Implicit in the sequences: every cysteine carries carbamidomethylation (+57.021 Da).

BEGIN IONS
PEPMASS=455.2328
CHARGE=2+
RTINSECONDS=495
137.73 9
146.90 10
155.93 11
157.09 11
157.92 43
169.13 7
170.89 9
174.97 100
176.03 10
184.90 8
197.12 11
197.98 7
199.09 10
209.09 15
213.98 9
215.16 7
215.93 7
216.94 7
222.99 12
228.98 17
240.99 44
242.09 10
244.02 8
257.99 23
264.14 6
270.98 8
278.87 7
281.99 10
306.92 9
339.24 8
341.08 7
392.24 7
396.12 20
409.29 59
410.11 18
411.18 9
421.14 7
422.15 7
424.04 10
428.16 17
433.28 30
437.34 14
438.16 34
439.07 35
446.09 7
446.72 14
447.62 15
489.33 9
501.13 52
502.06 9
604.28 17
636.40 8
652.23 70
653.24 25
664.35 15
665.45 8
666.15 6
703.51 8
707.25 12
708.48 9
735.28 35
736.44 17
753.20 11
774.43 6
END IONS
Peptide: TRGGEYAR (prob. 0.95)
Modified residues: none | Chemical formula: C37H60N14O13 | Theoretical neutral mass: 908.4464 Da | Mass error: +5.1 ppm | Explained intensity: 47% | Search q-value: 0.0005 | From protein: Gamma-glutamylcyclotransferase family protein YtfP (ytfP, P0AE50) | Taxon: Escherichia coli | Residues whose order the peaks leave open: T1-R2, G3-E5
Marked peaks: 174.97 (y1); 228.98 (y2-NH3); 240.99 (b2-NH3); 257.99 (b2); 392.24 (y3-NH3); 409.29 (y3); 410.11 (y3 isotope); 446.09 (prec-H2O++); 501.13 (b5); 502.06 (b5 isotope); 652.23 (y6); 653.24 (y6 isotope); 664.35 (b6); 665.45 (b6 isotope); 735.28 (b7); 736.44 (b7 isotope)

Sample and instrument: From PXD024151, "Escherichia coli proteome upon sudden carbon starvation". Sampled organism(s): Escherichia coli. Sample details: material: cells. Cleaved with trypsin. For these measurements the instrument was LTQ Orbitrap Elite and fragmentation was done by CID. MS2 resolution: low (0.5 m/z tolerance).